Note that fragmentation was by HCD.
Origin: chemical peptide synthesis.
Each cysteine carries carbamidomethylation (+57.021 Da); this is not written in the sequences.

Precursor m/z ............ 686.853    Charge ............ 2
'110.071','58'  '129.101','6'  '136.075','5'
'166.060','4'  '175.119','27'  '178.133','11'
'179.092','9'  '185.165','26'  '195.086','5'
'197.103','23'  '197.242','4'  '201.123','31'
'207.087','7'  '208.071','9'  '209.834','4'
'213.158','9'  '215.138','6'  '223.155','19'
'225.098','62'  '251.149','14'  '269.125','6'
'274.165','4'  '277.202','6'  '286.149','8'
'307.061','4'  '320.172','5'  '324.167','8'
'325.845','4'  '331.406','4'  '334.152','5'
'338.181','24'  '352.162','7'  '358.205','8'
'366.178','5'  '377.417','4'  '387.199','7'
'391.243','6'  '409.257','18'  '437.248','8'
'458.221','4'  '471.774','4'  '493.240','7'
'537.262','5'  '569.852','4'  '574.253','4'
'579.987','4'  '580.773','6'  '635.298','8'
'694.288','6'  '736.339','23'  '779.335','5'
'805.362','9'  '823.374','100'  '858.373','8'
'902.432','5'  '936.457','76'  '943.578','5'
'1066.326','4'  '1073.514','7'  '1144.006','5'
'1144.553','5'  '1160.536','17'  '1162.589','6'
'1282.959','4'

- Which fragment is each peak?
  110.071 imm(H)
175.119 y1
185.165 a2
197.103 SH-28 internal
201.123 LS internal
207.087 SH-18 internal
213.158 b2
223.155 HL-28 internal
225.098 SH internal
251.149 HL internal
286.149 y2-17
320.172 SHL-18 internal
324.167 VSH internal
338.181 SHL internal
387.199 y3-17
409.257 a4
437.248 b4
537.262 y9(2+)
580.773 y10(2+)
635.298 y5
736.339 y6
805.362 y7-18
823.374 y7
936.457 y8
1073.514 y9
1160.536 y10

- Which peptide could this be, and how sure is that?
  LVSHLSTCATQR
ID confidence: confident, 99%
Lower-ranked matches: none

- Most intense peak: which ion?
  The identity of the m/z 823.374 peak is y7: the last 7 residues (STCATQR), charge 1+.

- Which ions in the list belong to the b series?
  b2 and b4.

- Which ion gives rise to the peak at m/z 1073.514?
  That peak, m/z 1073.514, is y9: the last 9 residues (HLSTCATQR), charge 1+.

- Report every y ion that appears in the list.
  y1, y5, y6, y7, y8, y9 and y10.